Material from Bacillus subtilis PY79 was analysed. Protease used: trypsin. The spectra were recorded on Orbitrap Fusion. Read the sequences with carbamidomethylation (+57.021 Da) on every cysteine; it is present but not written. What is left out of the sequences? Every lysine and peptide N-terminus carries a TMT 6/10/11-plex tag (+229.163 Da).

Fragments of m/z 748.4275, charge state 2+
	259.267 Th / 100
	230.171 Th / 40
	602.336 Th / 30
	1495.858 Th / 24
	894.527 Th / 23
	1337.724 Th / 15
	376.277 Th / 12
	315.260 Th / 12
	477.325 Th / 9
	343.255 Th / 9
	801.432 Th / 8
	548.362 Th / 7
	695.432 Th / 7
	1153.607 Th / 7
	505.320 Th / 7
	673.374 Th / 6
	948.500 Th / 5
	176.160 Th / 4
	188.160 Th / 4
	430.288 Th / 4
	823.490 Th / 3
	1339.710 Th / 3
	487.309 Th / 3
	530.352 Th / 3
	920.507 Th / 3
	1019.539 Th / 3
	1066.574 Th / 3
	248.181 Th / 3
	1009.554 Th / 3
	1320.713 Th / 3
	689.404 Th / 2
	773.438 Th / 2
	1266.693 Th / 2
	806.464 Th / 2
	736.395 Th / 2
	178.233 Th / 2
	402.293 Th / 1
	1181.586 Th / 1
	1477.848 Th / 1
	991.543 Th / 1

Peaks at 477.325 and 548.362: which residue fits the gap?
That is a gap of 71.037, so it matches alanine (A) (residue mass 71.037).

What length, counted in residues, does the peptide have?
It has 10 residues.

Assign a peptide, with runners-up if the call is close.
ISGN(deam)AQFATK
P(correct): 99%
Next best: none in contention

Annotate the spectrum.
intact tag at 230.171, a1 at 315.260, b1 at 343.255, y1 at 376.277, a2 at 402.293, b2 at 430.288, y2 at 477.325, b3 at 487.309, y3-H2O at 530.352, y3 at 548.362, b4 at 602.336, b5 at 673.374, y4 at 695.432, a6 at 773.438, b6 at 801.432, y5-NH3 at 806.464, y5 at 823.490, y6 at 894.527, a7 at 920.507, b7 at 948.500, y7-H2O at 991.543, y7 at 1009.554, b8 at 1019.539, y8 at 1066.574, y9 at 1153.607, precursor at 1495.858

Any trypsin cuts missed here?
No.

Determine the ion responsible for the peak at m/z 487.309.
The peak at m/z 487.309 is the ion b3, which here means the first 3 residues (ISG), charge 1+.

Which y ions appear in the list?
y1, y2, y3, y4, y5, y6, y7, y8 and y9.

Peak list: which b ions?
b1, b2, b3, b4, b5, b6, b7 and b8.